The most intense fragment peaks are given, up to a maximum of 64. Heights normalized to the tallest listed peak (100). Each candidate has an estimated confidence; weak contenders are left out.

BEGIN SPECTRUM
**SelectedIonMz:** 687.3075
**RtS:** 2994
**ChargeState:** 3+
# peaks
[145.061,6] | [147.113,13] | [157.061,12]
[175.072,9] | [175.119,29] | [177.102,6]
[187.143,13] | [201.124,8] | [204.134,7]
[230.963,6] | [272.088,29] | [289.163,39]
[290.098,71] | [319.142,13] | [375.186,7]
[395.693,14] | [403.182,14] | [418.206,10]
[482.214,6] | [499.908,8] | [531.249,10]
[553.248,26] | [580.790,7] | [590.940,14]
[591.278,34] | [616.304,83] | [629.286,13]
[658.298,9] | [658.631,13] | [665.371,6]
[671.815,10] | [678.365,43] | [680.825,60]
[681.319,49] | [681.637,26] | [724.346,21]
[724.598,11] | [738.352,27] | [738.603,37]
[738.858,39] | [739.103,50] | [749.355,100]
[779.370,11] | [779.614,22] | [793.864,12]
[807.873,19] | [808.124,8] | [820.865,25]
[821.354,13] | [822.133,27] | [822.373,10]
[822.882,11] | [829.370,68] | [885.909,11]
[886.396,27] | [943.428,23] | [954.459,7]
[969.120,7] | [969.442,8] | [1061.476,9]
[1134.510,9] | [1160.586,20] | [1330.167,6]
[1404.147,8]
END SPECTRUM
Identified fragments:
b2-H2O 157.06
b2 175.07
y1 175.12
b3-H2O 272.09
y2 289.16
b3 290.10
a4 375.19
y6²⁺ 395.69
b4 403.18
y3 418.21
y9²⁺ 531.25
y15³⁺ 590.94
y11²⁺ 616.30
y16³⁺ 629.29
y17³⁺ 658.30
y17³⁺ isotope 658.63
y12-H2O²⁺ 671.82
y12²⁺ 680.83
precursor-NH3³⁺ 681.64
y13²⁺ 749.36
y14-NH3²⁺ 820.87
y14²⁺ 829.37
y15²⁺ 885.91
y16²⁺ 943.43
Rank 1: SSDLC[Carbamidomethyl]HEGIVGDRSEENR, probability 99%
Mods: carbamidomethylation on C5 | Molecular formula: C80H130N28O34S | Calculated monoisotopic mass: 2058.9025 Da | Precursor mass error: -0.9 ppm | Bonds covered: 12 of 17 | From protein: FERM domain-containing protein (NEMVEDRAFT_v1g247943, A7SXF9) | Protein's organism: Nematostella vectensis | Precursor neutral mass: 2058.901 Da | Order not fixed by the main ion series: G8-I9, V10-D12, R13-E15

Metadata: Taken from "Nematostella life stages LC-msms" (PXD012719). This one is from Nematostella vectensis. Digested with trypsin. The peptide ions were fragmented by HCD; the mass spectrometer was Q Exactive.